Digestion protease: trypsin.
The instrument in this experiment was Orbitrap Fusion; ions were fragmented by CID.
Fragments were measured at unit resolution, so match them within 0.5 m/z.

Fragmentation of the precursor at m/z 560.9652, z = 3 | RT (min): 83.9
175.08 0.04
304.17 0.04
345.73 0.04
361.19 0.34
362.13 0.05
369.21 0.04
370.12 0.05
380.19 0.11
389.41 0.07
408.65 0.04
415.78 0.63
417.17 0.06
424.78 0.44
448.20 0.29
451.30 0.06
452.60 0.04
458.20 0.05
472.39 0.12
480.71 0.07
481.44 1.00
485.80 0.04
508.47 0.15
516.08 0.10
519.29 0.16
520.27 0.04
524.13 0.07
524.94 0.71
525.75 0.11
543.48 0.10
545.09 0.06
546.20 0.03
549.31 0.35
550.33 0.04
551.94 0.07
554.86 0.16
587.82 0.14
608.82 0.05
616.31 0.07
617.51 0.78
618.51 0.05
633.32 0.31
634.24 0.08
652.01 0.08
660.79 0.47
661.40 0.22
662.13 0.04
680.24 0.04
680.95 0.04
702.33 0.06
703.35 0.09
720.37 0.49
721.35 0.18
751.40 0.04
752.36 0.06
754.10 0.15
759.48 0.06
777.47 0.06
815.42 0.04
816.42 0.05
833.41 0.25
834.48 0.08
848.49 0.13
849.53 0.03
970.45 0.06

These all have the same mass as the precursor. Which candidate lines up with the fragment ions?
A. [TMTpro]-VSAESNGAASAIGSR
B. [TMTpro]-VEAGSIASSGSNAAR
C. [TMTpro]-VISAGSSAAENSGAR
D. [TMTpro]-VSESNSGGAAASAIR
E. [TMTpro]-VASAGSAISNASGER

Answer: E
Ion types: b and y; matched: 3 for A, 3 for B, 2 for C, 1 for D and 13 for E.

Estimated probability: 0.99
Fragment matches: b8^2 481.44, b11^2 617.51, y11^2 or b9^2 524.94, b7-H2O^2 415.78, y7 720.37, b12^2 660.79, b7^2 424.78, y3 361.19, y6 633.32, y4 448.20, y8 833.41, y7 13C 721.35, y5 519.29, b14^2 754.10, b7 848.49, b8-H2O^2 472.39, y7-NH3 703.35, y8 13C 834.48, y6 13C 634.24, y6-NH3 616.31, b6-H2O 759.48, y8^2 417.17, b6 777.47, y7-H2O 702.33, y3 13C 362.13, y8-NH3 816.42, y1 175.08, y5 13C 520.27, y2 304.17, y8-H2O 815.42, b7 13C 849.53